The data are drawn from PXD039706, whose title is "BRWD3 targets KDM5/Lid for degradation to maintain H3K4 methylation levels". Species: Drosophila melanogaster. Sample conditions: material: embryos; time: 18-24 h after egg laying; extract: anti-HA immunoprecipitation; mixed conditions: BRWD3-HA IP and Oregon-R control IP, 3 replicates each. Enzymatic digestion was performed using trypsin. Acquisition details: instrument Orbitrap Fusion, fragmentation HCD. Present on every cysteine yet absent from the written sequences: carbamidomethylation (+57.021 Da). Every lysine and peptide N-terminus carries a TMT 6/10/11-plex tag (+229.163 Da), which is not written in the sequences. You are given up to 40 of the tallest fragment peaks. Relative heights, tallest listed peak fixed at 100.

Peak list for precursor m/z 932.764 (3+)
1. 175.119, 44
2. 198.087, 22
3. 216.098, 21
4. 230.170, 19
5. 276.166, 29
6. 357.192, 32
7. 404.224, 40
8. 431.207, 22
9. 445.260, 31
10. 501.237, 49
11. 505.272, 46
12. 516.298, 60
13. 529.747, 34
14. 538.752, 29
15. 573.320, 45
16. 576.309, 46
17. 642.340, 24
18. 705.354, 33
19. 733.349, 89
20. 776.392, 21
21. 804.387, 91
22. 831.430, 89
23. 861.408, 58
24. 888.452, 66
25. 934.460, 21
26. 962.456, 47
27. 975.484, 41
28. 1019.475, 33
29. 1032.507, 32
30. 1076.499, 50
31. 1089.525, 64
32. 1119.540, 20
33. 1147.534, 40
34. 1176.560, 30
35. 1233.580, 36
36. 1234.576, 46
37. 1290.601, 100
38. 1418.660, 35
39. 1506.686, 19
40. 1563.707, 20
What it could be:
* GSAAGCAGTGGASGSGAGGSGGSGPGTATGATR - 99%
Formula: C104[13C]4H179N38[15N]O46S
Species: Drosophila melanogaster
Matched peaks: y1 175.119 | y2 276.166 | y4 404.224 | y5 505.272 | y6 576.309 | y9 831.430 | y10 888.452 | y11 975.484 | y12 1032.507 | y13 1089.525 | y14 1176.560 | y15 1233.580 | y16 1290.601 | y18 1418.660 | b3 445.260 | b4 516.298 | b5 573.320 | b6 733.349 | b7 804.387 | b8 861.408 | b9 962.456 | b10 1019.475 | b11 1076.499 | b12 1147.534 | b13 1234.576 | b17 1506.686 | b18 1563.707 | a6 705.354 | a7 776.392 | a9 934.460 | a12 1119.540 | internal-GTG-H2O 198.087 | internal-GTG 216.098 | cleaved tag 230.170